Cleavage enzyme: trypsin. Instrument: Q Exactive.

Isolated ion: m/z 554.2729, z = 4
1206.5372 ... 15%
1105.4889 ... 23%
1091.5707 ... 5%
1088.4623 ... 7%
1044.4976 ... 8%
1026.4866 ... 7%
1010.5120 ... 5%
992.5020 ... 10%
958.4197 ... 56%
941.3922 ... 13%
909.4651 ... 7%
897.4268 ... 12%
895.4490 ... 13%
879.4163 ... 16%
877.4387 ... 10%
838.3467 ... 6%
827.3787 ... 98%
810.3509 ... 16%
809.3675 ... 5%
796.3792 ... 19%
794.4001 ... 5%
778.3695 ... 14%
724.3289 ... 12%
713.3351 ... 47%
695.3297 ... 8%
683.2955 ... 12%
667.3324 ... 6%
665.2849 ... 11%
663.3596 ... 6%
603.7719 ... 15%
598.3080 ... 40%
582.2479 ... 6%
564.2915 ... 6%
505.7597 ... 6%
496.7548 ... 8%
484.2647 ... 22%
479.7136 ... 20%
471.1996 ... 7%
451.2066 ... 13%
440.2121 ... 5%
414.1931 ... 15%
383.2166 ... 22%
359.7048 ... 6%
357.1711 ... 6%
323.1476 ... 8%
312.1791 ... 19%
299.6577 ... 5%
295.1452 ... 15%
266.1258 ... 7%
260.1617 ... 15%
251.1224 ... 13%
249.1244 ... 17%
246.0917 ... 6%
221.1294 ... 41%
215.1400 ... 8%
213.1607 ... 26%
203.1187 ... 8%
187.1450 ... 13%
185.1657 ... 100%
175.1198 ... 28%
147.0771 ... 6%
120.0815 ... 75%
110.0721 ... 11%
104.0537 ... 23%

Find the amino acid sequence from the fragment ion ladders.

The neutral mass calculated from the precursor m/z 554.2729 and charge 4+ is 2213.062 Da.

y series (read from the C-terminus; start 19.018, water plus a proton):
y1 175.1198: +156.1020 = R
y2 312.1791: +137.0593 = H
y3 383.2166: +71.0375 = A
y4 484.2647: +101.0481 = T
y5 598.3080: +114.0433 = N
y6 713.3351: +115.0271 = D
y7 827.3787: +114.0436 = N
y8 958.4197: +131.0410 = M
y9 1105.4889: +147.0692 = F
y10 1206.5372: +101.0483 = T
End of the y ladder to MH+: 1007.53 = an unresolved gap

From a start of one proton (1.007), the b ions read from the N-terminal end:
b2 213.1607: +212.1534 = a mass that would fit L/I + V
b? 663.3596: +450.1989 = an unresolved gap
b? 794.4001: +131.0405 = M
b? 895.4490: +101.0489 = T

Across the two ladders, b 895.4490 to the complement of y 1206.5372: 113.09 = L/I

So far the sequence reads <212.1534><450.1989>MTLTFMNDNTAHR, with masses in place of the unread parts. Any L could be I.

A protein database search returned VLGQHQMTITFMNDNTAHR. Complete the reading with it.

Gap 212.1534 -> VL (212.152)
Gap 450.1989 -> GQHQ (450.198)
Peptide mass: 2213.047 Da (calculated).

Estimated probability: 99%
Labelled peaks:
y1: 175.1198
y2: 312.1791
y3: 383.2166
y4: 484.2647
y5: 598.3080
y5^2: 299.6577
y6: 713.3351
y6^2: 357.1711
y7: 827.3787
y7^2: 414.1931
y8: 958.4197
y8^2: 479.7136
y9: 1105.4889
y10: 1206.5372
y10^2: 603.7719
b2: 213.1607
b6: 663.3596
b7: 794.4001
b8: 895.4490
y6-H2O: 695.3297
y7-H2O: 809.3675
y7-NH3: 810.3509
y8-NH3: 941.3922
y8-NH3^2: 471.1996
y9-NH3: 1088.4623
b8-H2O: 877.4387
b10-H2O: 1091.5707
a2: 185.1657
internal TI-CO: 187.1450
internal TI: 215.1400
internal TF-CO: 221.1294
internal MN: 246.0917
internal TF: 249.1244
internal QH: 266.1258
internal GQH: 323.1476
internal GQHQ: 451.2066
immonium M: 104.0537
immonium H: 110.0721
immonium F: 120.0815